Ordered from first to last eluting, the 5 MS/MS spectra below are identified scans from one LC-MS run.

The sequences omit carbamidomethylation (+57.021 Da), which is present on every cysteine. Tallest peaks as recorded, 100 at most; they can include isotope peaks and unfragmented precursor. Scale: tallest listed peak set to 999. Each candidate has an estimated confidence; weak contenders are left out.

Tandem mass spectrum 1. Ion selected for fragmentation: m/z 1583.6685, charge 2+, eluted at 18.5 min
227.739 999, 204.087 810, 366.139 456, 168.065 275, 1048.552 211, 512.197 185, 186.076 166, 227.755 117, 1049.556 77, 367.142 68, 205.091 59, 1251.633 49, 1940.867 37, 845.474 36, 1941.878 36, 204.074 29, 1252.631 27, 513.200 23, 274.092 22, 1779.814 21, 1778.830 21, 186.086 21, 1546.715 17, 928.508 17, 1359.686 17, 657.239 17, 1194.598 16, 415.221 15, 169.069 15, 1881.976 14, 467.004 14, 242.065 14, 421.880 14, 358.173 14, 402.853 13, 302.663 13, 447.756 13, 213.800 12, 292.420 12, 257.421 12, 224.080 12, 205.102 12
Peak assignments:
| m/z | ion |
|---|---|
| 186.09 | b2 |
| 358.17 | b4 |
| 168.07 | ox HexNAc-2H2O |
| 186.08 | ox HexNAc-H2O |
| 204.09 | ox HexNAc |
| 366.14 | ox HexHexNAc |
| 512.20 | ox HexHexNAcFuc |
| 845.47 | Y0 |
| 1048.55 | Y1 |
| 1194.60 | Y1+Fuc |
| 1251.63 | Y2 |
| 415.22 | internal ATIE |
| 169.07 | ox HexNAc-2H2O iso1 |
| 205.09 | ox HexNAc iso1 |
| 367.14 | ox HexHexNAc iso1 |
| 513.20 | ox HexHexNAcFuc iso1 |
| 1049.56 | Y1 iso1 |
| 1252.63 | Y2 iso1 |
Suggested sequence: ANATIEVK carrying about 2321 Da of N-glycan of unsettled composition (90%)

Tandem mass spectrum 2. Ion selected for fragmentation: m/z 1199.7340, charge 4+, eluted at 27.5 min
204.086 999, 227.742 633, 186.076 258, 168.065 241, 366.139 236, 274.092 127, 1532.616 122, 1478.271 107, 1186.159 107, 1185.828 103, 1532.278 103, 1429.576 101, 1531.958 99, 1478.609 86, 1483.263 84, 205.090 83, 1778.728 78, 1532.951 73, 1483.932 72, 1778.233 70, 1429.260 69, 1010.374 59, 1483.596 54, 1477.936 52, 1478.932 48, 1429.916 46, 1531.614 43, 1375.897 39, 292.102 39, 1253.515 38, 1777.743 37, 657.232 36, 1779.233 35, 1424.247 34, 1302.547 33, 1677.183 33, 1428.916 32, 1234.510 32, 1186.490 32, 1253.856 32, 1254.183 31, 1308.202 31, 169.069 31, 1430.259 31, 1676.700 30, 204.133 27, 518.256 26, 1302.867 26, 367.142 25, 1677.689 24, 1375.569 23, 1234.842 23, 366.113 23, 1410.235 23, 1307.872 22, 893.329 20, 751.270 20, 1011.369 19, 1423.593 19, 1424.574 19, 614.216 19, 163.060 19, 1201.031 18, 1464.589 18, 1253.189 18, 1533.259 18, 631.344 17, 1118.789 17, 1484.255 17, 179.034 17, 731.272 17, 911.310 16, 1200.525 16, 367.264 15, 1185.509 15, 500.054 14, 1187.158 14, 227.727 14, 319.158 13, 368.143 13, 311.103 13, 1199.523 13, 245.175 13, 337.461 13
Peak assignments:
| m/z | ion |
|---|---|
| 204.13 | y2 |
| 319.16 | y3 |
| 518.26 | y5 |
| 631.34 | y6 |
| 614.22 | b5 |
| 751.27 | b6 |
| 911.31 | b7 |
| 1010.37 | b8 |
| 337.46 | b8 3+ |
| 168.07 | ox HexNAc-2H2O |
| 186.08 | ox HexNAc-H2O |
| 204.09 | ox HexNAc |
| 366.14 | ox HexHexNAc |
| 1185.51 | Y1 3+ |
| 1253.19 | Y2 3+ |
| 1777.74 | Y1 2+ |
| 169.07 | ox HexNAc-2H2O iso1 |
| 205.09 | ox HexNAc iso1 |
| 367.14 | ox HexHexNAc iso1 |
| 368.14 | ox HexHexNAc iso2 |
| 1011.37 | b8 iso1 |
| 1253.52 | Y2 3+ iso1 |
| 1253.86 | Y2 3+ iso2 |
| 1254.18 | Y2 3+ iso3 |
| 1778.23 | Y1 2+ iso1 |
| 1778.73 | Y1 2+ iso2 |
| 1779.23 | Y1 2+ iso3 |
Suggested sequence: MGCQHHCVPTPSGPTCYCNNSFQLQADGK carrying about 1445 Da of N-glycan of unsettled composition (90%)

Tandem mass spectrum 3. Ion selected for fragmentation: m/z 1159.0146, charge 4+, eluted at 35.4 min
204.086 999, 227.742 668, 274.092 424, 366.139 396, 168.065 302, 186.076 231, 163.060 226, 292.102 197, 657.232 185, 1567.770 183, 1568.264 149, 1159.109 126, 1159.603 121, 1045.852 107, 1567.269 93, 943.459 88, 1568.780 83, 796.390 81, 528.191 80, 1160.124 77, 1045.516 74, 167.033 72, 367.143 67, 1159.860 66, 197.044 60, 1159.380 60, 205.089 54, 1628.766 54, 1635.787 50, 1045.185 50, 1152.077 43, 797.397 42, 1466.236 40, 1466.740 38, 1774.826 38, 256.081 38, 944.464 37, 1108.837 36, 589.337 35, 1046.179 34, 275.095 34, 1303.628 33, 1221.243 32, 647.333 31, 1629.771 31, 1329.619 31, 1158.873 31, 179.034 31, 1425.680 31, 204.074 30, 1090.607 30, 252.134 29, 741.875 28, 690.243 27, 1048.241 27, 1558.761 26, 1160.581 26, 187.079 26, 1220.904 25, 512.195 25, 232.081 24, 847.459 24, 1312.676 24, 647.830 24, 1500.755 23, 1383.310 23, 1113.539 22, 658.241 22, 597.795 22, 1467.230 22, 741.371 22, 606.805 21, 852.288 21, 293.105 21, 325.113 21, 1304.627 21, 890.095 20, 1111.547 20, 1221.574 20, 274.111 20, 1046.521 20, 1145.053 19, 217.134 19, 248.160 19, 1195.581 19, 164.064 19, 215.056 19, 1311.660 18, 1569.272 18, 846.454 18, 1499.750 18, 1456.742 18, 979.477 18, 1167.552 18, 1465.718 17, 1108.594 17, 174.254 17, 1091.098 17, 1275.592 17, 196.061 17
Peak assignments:
| m/z | ion |
|---|---|
| 248.16 | y2 |
| 796.39 | b7 |
| 943.46 | b8 |
| 1111.55 | b10 |
| 606.81 | b11 2+ |
| 1311.66 | b12 |
| 1499.75 | b14 |
| 979.48 | b18 2+ |
| 1195.58 | b11-NH3 |
| 597.80 | b11-H2O 2+ |
| 647.33 | b12-H2O 2+ |
| 741.37 | b14-H2O 2+ |
| 168.07 | ox HexNAc-2H2O |
| 186.08 | ox HexNAc-H2O |
| 204.09 | ox HexNAc |
| 366.14 | ox HexHexNAc |
| 528.19 | ox Hex2HexNAc |
| 1045.19 | Y1 3+ |
| 1220.90 | Y4 3+ |
| 1465.72 | Y0 2+ |
| 1567.27 | Y1 2+ |
| 187.08 | ox HexNAc-H2O iso1 |
| 205.09 | ox HexNAc iso1 |
| 367.14 | ox HexHexNAc iso1 |
| 647.83 | b12-H2O 2+ iso1 |
| 741.88 | b14-H2O 2+ iso1 |
| 797.40 | b7 iso1 |
| 944.46 | b8 iso1 |
| 1045.52 | Y1 3+ iso1 |
| 1045.85 | Y1 3+ iso2 |
| 1046.18 | Y1 3+ iso3 |
| 1221.24 | Y4 3+ iso1 |
| 1221.57 | Y4 3+ iso2 |
| 1500.76 | b14 iso1 |
| 1567.77 | Y1 2+ iso1 |
| 1568.26 | Y1 2+ iso2 |
Suggested sequence: RLPENADFPATVSTPFVDSDQPANITK plus an N-glycan near 1703 Da; its composition is open (90%)

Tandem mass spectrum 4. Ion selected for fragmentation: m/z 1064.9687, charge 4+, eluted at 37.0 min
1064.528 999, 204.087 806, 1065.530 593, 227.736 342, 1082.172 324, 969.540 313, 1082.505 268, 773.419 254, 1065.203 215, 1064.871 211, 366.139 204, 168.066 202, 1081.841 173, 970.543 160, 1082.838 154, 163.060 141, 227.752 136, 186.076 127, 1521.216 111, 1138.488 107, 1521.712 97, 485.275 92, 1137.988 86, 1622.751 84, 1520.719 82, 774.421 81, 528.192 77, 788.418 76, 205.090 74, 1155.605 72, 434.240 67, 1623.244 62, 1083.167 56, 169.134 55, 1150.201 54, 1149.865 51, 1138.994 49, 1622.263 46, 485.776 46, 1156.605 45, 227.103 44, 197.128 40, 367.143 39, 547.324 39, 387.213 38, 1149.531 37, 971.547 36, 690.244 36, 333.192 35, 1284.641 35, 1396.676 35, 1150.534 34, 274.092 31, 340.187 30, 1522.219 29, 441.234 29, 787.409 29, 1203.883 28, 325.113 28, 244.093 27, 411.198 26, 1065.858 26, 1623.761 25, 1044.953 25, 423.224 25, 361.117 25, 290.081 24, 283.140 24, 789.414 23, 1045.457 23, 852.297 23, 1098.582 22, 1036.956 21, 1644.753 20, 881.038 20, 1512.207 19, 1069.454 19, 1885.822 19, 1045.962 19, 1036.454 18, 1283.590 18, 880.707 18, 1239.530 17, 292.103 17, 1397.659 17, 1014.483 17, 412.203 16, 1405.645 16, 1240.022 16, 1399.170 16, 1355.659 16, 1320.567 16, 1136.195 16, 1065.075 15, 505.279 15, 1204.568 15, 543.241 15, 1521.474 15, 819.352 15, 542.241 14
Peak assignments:
| m/z | ion |
|---|---|
| 333.19 | y2 |
| 434.24 | y3 |
| 547.32 | y4 |
| 773.42 | y6 |
| 387.21 | y6 2+ |
| 969.54 | y8 |
| 485.28 | y8 2+ |
| 1098.58 | y9 |
| 1155.61 | y10 |
| 1284.64 | y11 |
| 1644.75 | y14 |
| 1399.17 | y25 2+ |
| 244.09 | b2 |
| 1069.45 | b10 |
| 1283.59 | b12 |
| 1396.68 | b13 |
| 1885.82 | b17 |
| 1036.45 | b19 2+ |
| 168.07 | ox HexNAc-2H2O |
| 186.08 | ox HexNAc-H2O |
| 204.09 | ox HexNAc |
| 366.14 | ox HexHexNAc |
| 528.19 | ox Hex2HexNAc |
| 1081.84 | Y1 3+ |
| 1149.53 | Y2 3+ |
| 1520.72 | Y0 2+ |
| 1622.26 | Y1 2+ |
| 169.13 | internal PV-CO |
| 197.13 | internal PV |
| 227.10 | internal EP |
| 290.08 | internal CE |
| 340.19 | internal PEI |
| 361.12 | internal CEA |
| 423.22 | internal EPVP |
| 441.23 | internal PEIT |
| 205.09 | ox HexNAc iso1 |
| 367.14 | ox HexHexNAc iso1 |
| 485.78 | y8 2+ iso1 |
| 774.42 | y6 iso1 |
| 970.54 | y8 iso1 |
| 971.55 | y8 iso2 |
| 1036.96 | b19 2+ iso1 |
| 1082.17 | Y1 3+ iso1 |
| 1082.51 | Y1 3+ iso2 |
| 1082.84 | Y1 3+ iso3 |
| 1149.87 | Y2 3+ iso1 |
| 1150.20 | Y2 3+ iso2 |
| 1150.53 | Y2 3+ iso3 |
| 1156.61 | y10 iso1 |
| 1521.22 | Y0 2+ iso1 |
| 1521.71 | Y0 2+ iso2 |
| 1522.22 | Y0 2+ iso3 |
| 1622.75 | Y1 2+ iso1 |
| 1623.24 | Y1 2+ iso2 |
Suggested sequence: NETTSENGHVTLICEAEGEPVPEITWK carrying about 1216 Da of N-glycan of unsettled composition (90%)

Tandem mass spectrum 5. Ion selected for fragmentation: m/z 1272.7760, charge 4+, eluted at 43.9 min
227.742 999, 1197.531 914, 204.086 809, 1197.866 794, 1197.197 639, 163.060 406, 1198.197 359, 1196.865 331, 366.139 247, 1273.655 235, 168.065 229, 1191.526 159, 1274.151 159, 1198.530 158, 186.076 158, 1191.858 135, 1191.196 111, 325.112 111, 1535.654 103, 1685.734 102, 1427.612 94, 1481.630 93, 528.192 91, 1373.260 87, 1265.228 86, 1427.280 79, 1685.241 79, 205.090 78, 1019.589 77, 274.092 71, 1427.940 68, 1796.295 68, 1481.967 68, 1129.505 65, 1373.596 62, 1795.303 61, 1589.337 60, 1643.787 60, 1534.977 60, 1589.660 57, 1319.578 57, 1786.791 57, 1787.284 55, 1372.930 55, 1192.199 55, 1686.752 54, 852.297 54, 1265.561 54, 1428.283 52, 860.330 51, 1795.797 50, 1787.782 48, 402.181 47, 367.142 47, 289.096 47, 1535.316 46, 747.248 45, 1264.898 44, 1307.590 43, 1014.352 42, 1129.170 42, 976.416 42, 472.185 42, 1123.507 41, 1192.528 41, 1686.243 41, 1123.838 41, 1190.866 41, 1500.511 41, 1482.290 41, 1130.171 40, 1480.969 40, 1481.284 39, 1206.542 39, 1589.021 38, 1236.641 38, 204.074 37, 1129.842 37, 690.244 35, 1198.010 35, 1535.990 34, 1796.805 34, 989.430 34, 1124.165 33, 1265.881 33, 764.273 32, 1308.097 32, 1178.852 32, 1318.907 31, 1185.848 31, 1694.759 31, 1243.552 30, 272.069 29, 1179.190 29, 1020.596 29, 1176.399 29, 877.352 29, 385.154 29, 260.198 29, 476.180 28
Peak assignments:
| m/z | ion |
|---|---|
| 260.20 | y2 |
| 1643.79 | y14 |
| 289.10 | b2 |
| 402.18 | b3 |
| 764.27 | b6 |
| 877.35 | b7 |
| 976.42 | b8 |
| 272.07 | b2-NH3 |
| 385.15 | b3-NH3 |
| 472.19 | b4-NH3 |
| 747.25 | b6-NH3 |
| 860.33 | b7-NH3 |
| 168.07 | ox HexNAc-2H2O |
| 186.08 | ox HexNAc-H2O |
| 204.09 | ox HexNAc |
| 366.14 | ox HexHexNAc |
| 528.19 | ox Hex2HexNAc |
| 1129.17 | Y0 3+ |
| 1196.87 | Y1 3+ |
| 476.18 | internal LSCD |
| 205.09 | ox HexNAc iso1 |
| 367.14 | ox HexHexNAc iso1 |
| 1129.51 | Y0 3+ iso1 |
| 1129.84 | Y0 3+ iso2 |
| 1130.17 | Y0 3+ iso3 |
| 1197.20 | Y1 3+ iso1 |
| 1197.53 | Y1 3+ iso2 |
| 1197.87 | Y1 3+ iso3 |
Suggested sequence: QCLSCDLVEN(+1702.58)CTYVSASFSHNMDFFLLK (90%)
Chemical formula: C211H327N39O97S4 | Bond coverage: 7 of 27

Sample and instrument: Digestion of the proteins employed trypsin. Acquired with HCD fragmentation.